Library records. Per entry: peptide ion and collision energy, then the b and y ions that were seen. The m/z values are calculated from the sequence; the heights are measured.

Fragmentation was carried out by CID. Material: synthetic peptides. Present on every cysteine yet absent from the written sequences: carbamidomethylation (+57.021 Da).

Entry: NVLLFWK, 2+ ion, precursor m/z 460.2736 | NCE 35
(147.113,1) "y1"|(214.119,26) "b2"|(297.176,1) "y4²⁺"|(327.203,10) "b3"|(333.192,2) "y2"|(353.718,1) "y5²⁺"|
(403.252,1) "y6²⁺"|(440.287,5) "b4"|(480.261,8) "y3"|(587.355,1) "b5"|(593.345,16) "y4"|(706.429,100) "y5"|
(773.434,1) "b6"|(805.497,1) "y6"

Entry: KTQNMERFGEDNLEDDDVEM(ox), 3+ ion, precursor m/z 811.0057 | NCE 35
(230.150,1) "b2"|(295.096,7) "y2"|(302.150,1) "b5²⁺"|(358.208,1) "b3"|(394.164,1) "y3"|(444.721,1) "b7²⁺"|
(472.251,1) "b4"|(509.191,1) "y4"|(518.256,1) "b8²⁺"|(546.766,1) "b9²⁺"|(603.292,1) "b5"|(611.288,2) "b10²⁺"|
(624.218,1) "y5"|(668.801,3) "b11²⁺"|(725.823,3) "b12²⁺"|(732.334,1) "b6"|(739.245,3) "y6"|(782.365,12) "b13²⁺"|
(846.886,17) "b14²⁺"|(850.341,1) "y14²⁺"|(868.288,3) "y7"|(888.436,1) "b7"|(904.399,6) "b15²⁺"|(914.863,1) "y15²⁺"|
(961.913,6) "b16²⁺"|(980.383,1) "y16²⁺"|(981.372,1) "y8"|(1019.426,16) "b17²⁺"|(1035.504,1) "b8"|(1037.404,1) "y17²⁺"|
(1068.961,100) "b18²⁺"|(1095.415,1) "y9"|(1101.433,1) "y18²⁺"|(1133.482,89) "b19²⁺"|(1210.442,1) "y10"|(1221.568,1) "b10"|
(1336.595,1) "b11"|(1339.484,1) "y11"|(1396.506,1) "y12"|(1450.638,1) "b12"|(1543.574,1) "y13"|(1563.722,1) "b13"

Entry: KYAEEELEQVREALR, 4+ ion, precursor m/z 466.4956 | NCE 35
(175.119,3) "y1"|(180.124,1) "y3²⁺"|(215.466,1) "y5³⁺"|(246.626,2) "b4²⁺"|(248.489,1) "y6³⁺"|(288.203,4) "y2"|
(291.175,1) "y7³⁺"|(292.166,2) "b2"|(311.148,6) "b5²⁺"|(322.696,7) "y5²⁺"|(334.189,5) "y8³⁺"|(359.240,3) "y3"|
(363.203,7) "b3"|(371.884,53) "y9³⁺"|(372.230,53) "y6²⁺"|(375.669,21) "b6²⁺"|(414.898,10) "y10³⁺"|(432.211,24) "b7²⁺"|
(436.259,28) "y7²⁺"|(457.912,53) "y11³⁺"|(459.233,4) "b11³⁺"|(488.283,7) "y4"|(492.245,21) "b4"|(496.732,7) "b8²⁺"|
(500.780,83) "y8²⁺"|(500.927,83) "y12³⁺"|(524.606,2) "y13³⁺"|(525.927,3) "b13³⁺"|(557.322,100) "y9²⁺"|(563.621,2) "b14³⁺"|
(578.960,4) "y14³⁺"|(610.296,3) "b10²⁺"|(621.288,36) "b5"|(621.844,36) "y10²⁺"|(644.384,1) "y5"|(686.365,3) "y11²⁺"|
(688.346,1) "b11²⁺"|(743.452,1) "y6"|(750.330,26) "b6"|(786.405,6) "y13²⁺"|(788.386,1) "b13²⁺"|(863.415,1) "b7"|
(867.936,1) "y14²⁺"|(992.457,1) "b8"|(1120.516,1) "b9"